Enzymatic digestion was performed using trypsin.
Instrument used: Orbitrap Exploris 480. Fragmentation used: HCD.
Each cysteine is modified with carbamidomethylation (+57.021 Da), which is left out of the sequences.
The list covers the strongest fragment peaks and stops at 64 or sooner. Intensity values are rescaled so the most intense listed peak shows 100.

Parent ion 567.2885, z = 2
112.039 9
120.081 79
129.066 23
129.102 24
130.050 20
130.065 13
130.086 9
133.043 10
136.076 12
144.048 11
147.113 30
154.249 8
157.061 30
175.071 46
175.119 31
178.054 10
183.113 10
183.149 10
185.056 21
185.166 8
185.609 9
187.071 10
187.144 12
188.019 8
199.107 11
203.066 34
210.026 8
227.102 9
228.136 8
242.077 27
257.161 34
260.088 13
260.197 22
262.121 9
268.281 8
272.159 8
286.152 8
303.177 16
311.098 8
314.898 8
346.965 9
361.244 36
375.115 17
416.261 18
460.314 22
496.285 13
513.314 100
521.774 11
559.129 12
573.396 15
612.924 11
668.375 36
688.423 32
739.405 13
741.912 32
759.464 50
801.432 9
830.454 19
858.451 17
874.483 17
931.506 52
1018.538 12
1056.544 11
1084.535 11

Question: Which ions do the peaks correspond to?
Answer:
* 129.102 = y1-H2O
* 130.086 = y1-NH3
* 147.113 = y1
* 175.071 = a2
* 185.056 = b2-H2O
* 203.066 = b2
* 242.077 = b3-H2O
* 260.088 = b3
* 260.197 = y2
* 361.244 = y3
* 375.115 = b4
* 460.314 = y4
* 573.396 = y5
* 688.423 = y6
* 759.464 = y7
* 874.483 = y8
* 931.506 = y9
* 1018.538 = y10

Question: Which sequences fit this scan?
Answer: DSGDADIVTLK (99%)

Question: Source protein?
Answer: (rape) hypothetical protein (DARMORV10_C08P47850.1, A0A816UVH2, Brassica napus), residues 181 to 191 (not unique: other genes encoding it, 4).

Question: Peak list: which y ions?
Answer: y1, y2, y3, y4, y5, y6, y7, y8, y9 and y10.

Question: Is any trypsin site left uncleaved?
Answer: No missed sites.